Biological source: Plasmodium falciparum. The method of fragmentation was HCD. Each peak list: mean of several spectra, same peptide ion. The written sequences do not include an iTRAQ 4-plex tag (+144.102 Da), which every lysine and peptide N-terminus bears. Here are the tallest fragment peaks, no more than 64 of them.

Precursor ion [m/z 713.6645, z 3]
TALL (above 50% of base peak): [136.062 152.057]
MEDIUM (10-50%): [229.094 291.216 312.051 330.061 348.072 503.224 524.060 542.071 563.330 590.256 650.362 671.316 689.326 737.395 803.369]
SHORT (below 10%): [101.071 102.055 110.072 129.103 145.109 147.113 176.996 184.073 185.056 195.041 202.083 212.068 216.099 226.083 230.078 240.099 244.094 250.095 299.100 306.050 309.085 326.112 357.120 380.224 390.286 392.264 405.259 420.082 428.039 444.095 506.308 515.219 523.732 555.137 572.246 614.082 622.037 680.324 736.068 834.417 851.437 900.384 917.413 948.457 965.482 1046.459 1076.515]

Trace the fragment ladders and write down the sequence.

Precursor (3+) at m/z 713.6645: neutral mass 2137.972 Da.

y series from the C-terminal end, starting value H2O + H+ (19.018):
y1 291.216: +272.198 = K(+144.10)
y2 392.264: +101.048 = T
y3 506.308: +114.044 = N
y4 563.330: +57.022 = G
y5 650.362: +87.032 = S
y6 737.395: +87.033 = S
y7 851.437: +114.042 = N
y8 965.482: +114.045 = N
Step from the last y ion to MH+: 1173.50 = residues not identified by this step

b-ion series, N-terminus onward, starting at 1.007 (a proton):
b ion 503.224: +502.217 = residues not identified by this step
b ion 590.256: +87.032 = S
b ion 689.326: +99.070 = V
b ion 803.369: +114.043 = N
b ion 917.413: +114.044 = N
b ion 1046.459: +129.046 = E

b 1046.459 plus y 965.482 differs from the neutral mass plus two protons by 128.05 = Q

Sequence with mass gaps: [502.217 Da]SVNNEQNNSSGNTK.

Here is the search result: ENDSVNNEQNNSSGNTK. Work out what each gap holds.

502.217 = (+144.10)-END (calculated 502.215)
The whole peptide comes to 2137.972 Da, against 2137.972 measured.

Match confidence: 99%
Peak assignments: [(291.22, "y1"), (392.26, "y2"), (506.31, "y3"), (563.33, "y4"), (650.36, "y5"), (737.40, "y6"), (851.44, "y7"), (965.48, "y8"), (503.22, "b3"), (590.26, "b4"), (689.33, "b5"), (803.37, "b6"), (917.41, "b7"), (1046.46, "b8"), (834.42, "y7-17"), (948.46, "y8-17"), (1076.52, "y9-17"), (572.25, "b4-18"), (671.32, "b5-18"), (900.38, "b7-17"), (101.07, "imm. Q"), (102.06, "imm. E"), (145.11, "whole tag")]